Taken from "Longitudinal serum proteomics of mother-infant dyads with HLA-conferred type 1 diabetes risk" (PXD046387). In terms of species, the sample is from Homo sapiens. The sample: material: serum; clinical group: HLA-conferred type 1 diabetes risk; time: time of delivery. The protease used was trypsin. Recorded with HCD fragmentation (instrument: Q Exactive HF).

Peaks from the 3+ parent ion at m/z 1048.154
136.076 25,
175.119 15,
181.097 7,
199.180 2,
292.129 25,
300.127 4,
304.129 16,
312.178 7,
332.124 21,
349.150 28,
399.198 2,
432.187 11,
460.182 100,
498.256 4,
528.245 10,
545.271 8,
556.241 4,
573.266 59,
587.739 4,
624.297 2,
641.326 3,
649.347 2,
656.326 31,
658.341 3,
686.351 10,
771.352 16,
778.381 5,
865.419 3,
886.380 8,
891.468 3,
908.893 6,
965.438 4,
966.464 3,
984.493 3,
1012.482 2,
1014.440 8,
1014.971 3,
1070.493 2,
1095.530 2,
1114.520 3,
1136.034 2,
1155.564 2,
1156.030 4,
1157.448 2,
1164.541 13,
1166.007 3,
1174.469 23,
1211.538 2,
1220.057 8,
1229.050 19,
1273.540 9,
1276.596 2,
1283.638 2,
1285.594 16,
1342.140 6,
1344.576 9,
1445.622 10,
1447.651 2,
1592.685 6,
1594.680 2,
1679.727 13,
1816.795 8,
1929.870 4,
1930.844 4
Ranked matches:
1. (pyro)-QGYQLIEGNQVLHSFTAVC(cam)QDDGTWHR	almost certain
Modifications: cyclisation to pyroglutamate on the N-terminus and carbamidomethylation on C19
Chemical formula: C137H200N40O44S
From protein: Complement C1r subcomponent (C1R, P00736)
Residues: 340-366
Assigned peaks: 136.076: Imm-Y, 175.119: y1, 292.129: internal YQ, 304.129: a3, 312.178: y2, 332.124: b3, 349.150: internal GYQ, 399.198: internal GNQV, 432.187: a4, 460.182: b4, 498.256: y3, 545.271: a5, 556.241: b5-NH3, 573.266: b5, 587.739: y9^2, 656.326: y5, 686.351: b6, 771.352: y6, 886.380: y7, 908.893: y15^2, 965.438: y16^2, 1014.440: y8, 1014.971: y17^2, 1070.493: y18-NH3^2, 1114.520: b10, 1157.448: y9-NH3, 1164.541: y20^2, 1174.469: y9, 1220.057: y21-H2O^2, 1229.050: y21^2, 1273.540: y10, 1276.596: y22-H2O^2, 1285.594: y22^2, 1342.140: y23^2, 1344.576: y11, 1445.622: y12, 1592.685: y13, 1679.727: y14, 1816.795: y15, 1929.870: y16